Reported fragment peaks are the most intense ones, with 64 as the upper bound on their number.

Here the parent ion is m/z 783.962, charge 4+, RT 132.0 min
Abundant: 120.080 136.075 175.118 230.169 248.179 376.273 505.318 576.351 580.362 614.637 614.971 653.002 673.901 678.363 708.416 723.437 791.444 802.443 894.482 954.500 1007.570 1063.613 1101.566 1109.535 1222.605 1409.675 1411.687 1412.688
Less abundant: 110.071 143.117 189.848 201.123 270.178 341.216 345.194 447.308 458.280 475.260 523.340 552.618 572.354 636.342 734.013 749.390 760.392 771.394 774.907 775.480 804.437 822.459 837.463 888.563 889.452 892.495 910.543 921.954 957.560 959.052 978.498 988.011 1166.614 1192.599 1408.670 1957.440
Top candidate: GIVFEDVK[TMT6plex]VPK[TMT6plex]ENVLIGEGAGFK[TMT6plex], 99%
Elemental formula: C137[13C]12H241N30[15N]3O39 | Theoretical neutral mass: 3131.8203 Da | Share of listed intensity explained: 30% | Protein's organism: Felis catus | Precursor neutral mass: 3131.819 Da
Ion assignments: 376.273 is y1; 523.340 is y2; 580.362 is y3; 708.416 is y5; 837.463 is y6; 894.482 is y7; 1007.570 is y8; 910.543 is y13^2; 959.052 is y14^2; 270.178 is b3; 760.392 is b7; 957.560 is b13^2; 1063.613 is b15^2; 143.117 is a2; 572.354 is internal DVK[TMT6plex]; 120.080 is imm F; 230.169 is intact tag

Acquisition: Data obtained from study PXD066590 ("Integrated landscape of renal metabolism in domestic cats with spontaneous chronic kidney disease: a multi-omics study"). Sample origin: Felis catus. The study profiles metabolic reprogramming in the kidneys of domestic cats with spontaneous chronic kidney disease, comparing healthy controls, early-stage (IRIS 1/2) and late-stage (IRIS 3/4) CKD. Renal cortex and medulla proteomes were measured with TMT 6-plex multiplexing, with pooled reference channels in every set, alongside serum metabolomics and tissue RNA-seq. The sample: material: kidney cortex. The protease here was trypsin. Data were collected on Orbitrap Fusion Lumos.